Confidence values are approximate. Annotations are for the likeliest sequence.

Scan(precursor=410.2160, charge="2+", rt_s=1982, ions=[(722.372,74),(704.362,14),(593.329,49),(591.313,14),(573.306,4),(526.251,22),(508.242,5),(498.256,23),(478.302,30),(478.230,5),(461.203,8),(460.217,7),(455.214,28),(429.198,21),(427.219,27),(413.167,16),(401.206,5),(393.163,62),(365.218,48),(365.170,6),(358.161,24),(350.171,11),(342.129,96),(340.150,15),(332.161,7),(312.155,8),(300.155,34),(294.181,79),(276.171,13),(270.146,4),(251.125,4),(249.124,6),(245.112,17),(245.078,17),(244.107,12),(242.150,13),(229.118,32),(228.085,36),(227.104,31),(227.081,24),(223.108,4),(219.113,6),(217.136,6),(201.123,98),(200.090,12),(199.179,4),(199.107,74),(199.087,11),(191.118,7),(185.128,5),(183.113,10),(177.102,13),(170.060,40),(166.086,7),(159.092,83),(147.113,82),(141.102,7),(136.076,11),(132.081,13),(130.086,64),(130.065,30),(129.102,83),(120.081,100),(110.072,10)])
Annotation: 147.113: y1 | 294.181: y2 | 365.218: y3 | 478.302: y4 | 593.329: y5 | 722.372: y6 | 227.104: b2 | 342.129: b3 | 455.214: b4 | 526.251: b5 | 129.102: y1-H2O | 130.086: y1-NH3 | 276.171: y2-H2O | 704.362: y6-H2O | 508.242: b5-H2O | 199.107: a2 | 427.219: a4 | 498.256: a5 | 401.206: prec-H2O²⁺ | 185.128: internal IA | 191.118: internal AF-CO | 201.123: internal DI-CO | 219.113: internal AF | 229.118: internal DI | 245.078: internal ED | 300.155: internal DIA | 340.150: internal EDI-H2O | 358.161: internal EDI | 429.198: internal EDIA | 120.081: imm(F)
ID: PEDIAFK (prob. 99%)
Mods: none
Formula: C38H58N8O12
Precursor error: +0.0 ppm
Species: Saccharomyces cerevisiae
Precursor neutral mass: 818.417 Da
Termini: one end was not made by the enzyme
Stretches of unproven order: none

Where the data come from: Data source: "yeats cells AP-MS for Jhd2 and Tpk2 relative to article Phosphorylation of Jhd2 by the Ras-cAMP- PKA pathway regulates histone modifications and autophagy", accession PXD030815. Source organism: Saccharomyces cerevisiae. Experimental condition: material: affinity-purified protein complexes from cell lysate; medium: YPD rich medium; time: grown to OD600 1.0; extract: anti-FLAG or IgG bead affinity purification, on-bead trypsin digest. Proteins were cut into peptides with trypsin. How were the spectra acquired? On Q Exactive HF, using HCD.